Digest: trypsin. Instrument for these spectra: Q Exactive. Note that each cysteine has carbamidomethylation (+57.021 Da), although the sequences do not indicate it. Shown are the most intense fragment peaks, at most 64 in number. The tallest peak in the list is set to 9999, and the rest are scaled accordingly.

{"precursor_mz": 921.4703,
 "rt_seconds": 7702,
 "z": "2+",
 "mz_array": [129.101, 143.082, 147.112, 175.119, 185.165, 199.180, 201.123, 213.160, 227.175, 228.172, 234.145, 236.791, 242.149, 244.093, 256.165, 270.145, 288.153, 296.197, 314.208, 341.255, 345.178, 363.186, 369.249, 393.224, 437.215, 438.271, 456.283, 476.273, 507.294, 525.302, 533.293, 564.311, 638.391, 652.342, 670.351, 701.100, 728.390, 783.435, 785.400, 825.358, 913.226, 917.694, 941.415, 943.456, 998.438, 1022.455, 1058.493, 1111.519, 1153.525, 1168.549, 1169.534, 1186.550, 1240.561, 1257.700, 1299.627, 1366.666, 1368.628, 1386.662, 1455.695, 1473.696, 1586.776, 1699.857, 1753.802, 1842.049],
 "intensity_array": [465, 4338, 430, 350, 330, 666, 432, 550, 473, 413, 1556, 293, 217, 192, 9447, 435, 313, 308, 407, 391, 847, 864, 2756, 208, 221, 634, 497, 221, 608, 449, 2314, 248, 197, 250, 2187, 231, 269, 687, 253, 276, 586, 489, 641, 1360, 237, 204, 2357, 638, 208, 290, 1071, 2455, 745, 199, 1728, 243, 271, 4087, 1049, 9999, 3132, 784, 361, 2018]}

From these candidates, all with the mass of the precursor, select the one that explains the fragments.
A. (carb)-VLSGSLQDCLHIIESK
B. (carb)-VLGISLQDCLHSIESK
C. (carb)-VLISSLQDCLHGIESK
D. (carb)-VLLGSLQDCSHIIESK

Answer: C ((carb)-VLISSLQDCLHGIESK).

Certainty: 0.90
Explained peaks: [(147.11, "y1"), (234.15, "y2"), (363.19, "y3"), (476.27, "y4"), (533.29, "y5"), (670.35, "y6"), (783.44, "y7"), (943.46, "y8"), (1058.49, "y9"), (1186.55, "y10"), (1299.63, "y11"), (1386.66, "y12"), (1473.70, "y13"), (1586.78, "y14"), (1699.86, "y15"), (143.08, "b1"), (256.17, "b2"), (369.25, "b3"), (456.28, "b4"), (1366.67, "b12"), (129.10, "y1-H2O"), (345.18, "y3-H2O"), (652.34, "y6-H2O"), (1168.55, "y10-H2O"), (1169.53, "y10-NH3"), (1455.70, "y13-H2O"), (438.27, "b4-H2O"), (525.30, "b5-H2O"), (638.39, "b6-H2O"), (228.17, "a2"), (341.26, "a3"), (199.18, "internal LI-CO"), (201.12, "internal IS"), (227.18, "internal LI"), (242.15, "internal LQ"), (244.09, "internal QD"), (270.15, "internal ISS-H2O"), (288.15, "internal ISS"), (296.20, "internal LIS-H2O"), (314.21, "internal LIS"), (437.22, "internal HGIE")]